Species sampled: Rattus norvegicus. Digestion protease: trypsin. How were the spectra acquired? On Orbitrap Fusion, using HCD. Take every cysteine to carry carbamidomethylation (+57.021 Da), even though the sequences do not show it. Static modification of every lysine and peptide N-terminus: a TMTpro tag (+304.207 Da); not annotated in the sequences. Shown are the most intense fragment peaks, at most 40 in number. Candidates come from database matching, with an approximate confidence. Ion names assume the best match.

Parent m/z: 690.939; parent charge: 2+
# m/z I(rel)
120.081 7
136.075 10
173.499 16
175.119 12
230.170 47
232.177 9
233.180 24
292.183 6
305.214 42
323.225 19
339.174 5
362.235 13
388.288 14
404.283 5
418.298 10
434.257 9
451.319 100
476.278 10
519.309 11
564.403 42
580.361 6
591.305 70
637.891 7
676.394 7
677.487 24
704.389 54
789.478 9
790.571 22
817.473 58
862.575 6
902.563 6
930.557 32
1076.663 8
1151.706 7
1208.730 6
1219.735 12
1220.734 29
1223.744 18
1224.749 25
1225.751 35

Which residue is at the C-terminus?
K, that is, lysine.

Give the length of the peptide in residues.
Its length is 7 residues.

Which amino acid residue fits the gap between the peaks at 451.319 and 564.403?
The gap equals 113.084 and corresponds to leucine or isoleucine (L/I), which has a residue mass of 113.084.

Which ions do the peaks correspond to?
451.319: y1, 564.403: y2, 677.487: y3, 790.571: y4, 362.235: b1, 476.278: b2, 591.305: b3, 704.389: b4, 817.473: b5, 930.557: b6, 676.394: a4, 789.478: a5, 902.563: a6, 305.214: whole tag

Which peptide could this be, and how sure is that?
GNDLLLK - confident, 99%

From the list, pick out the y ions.
y1, y2, y3 and y4.

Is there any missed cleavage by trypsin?
Zero.

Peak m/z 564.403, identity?
mz=564.403; ion=y2; description=the last 2 residues (LK), charge 1+